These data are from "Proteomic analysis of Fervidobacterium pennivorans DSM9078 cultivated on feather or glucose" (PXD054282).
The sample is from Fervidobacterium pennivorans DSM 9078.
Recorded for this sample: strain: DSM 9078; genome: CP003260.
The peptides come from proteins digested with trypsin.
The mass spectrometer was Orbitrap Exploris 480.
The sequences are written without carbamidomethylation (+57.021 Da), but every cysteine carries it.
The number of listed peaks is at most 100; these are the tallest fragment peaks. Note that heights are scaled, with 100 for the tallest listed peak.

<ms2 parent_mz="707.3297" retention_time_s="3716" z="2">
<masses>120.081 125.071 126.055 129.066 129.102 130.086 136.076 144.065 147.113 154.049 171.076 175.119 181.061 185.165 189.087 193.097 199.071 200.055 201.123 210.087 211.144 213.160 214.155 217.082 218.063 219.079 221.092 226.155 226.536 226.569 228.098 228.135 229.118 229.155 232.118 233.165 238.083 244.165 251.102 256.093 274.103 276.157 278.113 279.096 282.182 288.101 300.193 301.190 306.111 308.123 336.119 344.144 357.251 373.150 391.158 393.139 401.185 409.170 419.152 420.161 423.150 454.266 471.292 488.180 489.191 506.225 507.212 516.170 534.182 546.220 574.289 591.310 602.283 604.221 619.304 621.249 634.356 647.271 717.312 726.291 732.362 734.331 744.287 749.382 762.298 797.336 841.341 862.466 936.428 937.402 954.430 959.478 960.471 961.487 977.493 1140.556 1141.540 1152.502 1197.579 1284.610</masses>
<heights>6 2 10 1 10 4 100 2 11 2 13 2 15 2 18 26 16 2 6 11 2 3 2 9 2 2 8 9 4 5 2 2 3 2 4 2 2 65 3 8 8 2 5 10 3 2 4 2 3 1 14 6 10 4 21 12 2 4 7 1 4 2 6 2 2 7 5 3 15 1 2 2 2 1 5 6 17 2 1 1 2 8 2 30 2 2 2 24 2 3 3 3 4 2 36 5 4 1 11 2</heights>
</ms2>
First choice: ESGYDLDYNLPK
Certainty: 99%
PTMs: none
Formula: C63H92N14O23
Share of listed intensity explained: 73%
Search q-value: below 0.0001
Taxon: Fervidobacterium pennivorans
Neutral mass: 1412.645 Da
Specificity: one end was not made by the enzyme
Order not fixed by the main ion series: none
Ion assignments:
147.113: y1
244.165: y2
357.251: y3
471.292: y4
634.356: y5
749.382: y6
862.466: y7
977.493: y8
1140.556: y9
1197.579: y10
1284.610: y11
217.082: b2
274.103: b3
129.102: y1-H2O
130.086: y1-NH3
226.155: y2-H2O
454.266: y4-NH3
732.362: y6-NH3
959.478: y8-H2O
960.471: y8-NH3
199.071: b2-H2O
256.093: b3-H2O
419.152: b4-H2O
534.182: b5-H2O
647.271: b6-H2O
762.298: b7-H2O
189.087: a2
193.097: int GY-CO
201.123: int DL-CO
211.144: int LP
221.092: int GY
228.135: int NL
229.118: int DL
251.102: int YD-CO
278.113: int YN
279.096: int YD
308.123: int SGY
336.119: int GYD
344.144: int DLD
393.139: int DYN
423.150: int SGYD
506.225: int LDYN
507.212: int YDLD
136.076: Y immonium